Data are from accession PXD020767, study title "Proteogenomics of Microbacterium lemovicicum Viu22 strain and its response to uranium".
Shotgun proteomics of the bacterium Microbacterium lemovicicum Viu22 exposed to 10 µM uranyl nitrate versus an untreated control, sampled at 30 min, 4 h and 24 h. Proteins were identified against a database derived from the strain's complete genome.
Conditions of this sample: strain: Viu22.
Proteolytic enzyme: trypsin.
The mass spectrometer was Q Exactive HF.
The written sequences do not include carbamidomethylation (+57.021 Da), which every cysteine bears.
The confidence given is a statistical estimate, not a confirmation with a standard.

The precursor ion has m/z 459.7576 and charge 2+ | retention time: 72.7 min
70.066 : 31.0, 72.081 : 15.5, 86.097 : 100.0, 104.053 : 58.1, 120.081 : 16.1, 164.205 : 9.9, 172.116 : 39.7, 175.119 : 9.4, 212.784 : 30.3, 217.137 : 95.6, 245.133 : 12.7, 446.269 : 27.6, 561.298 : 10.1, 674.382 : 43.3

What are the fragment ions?
175.119,y1
446.269,y4
561.298,y5
674.382,y6
245.133,b2
217.137,a2
86.097,imm(L/I)
104.053,imm(M)

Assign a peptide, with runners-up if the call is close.
MLIDLTGR
Estimated confidence: 99%

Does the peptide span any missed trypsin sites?
None.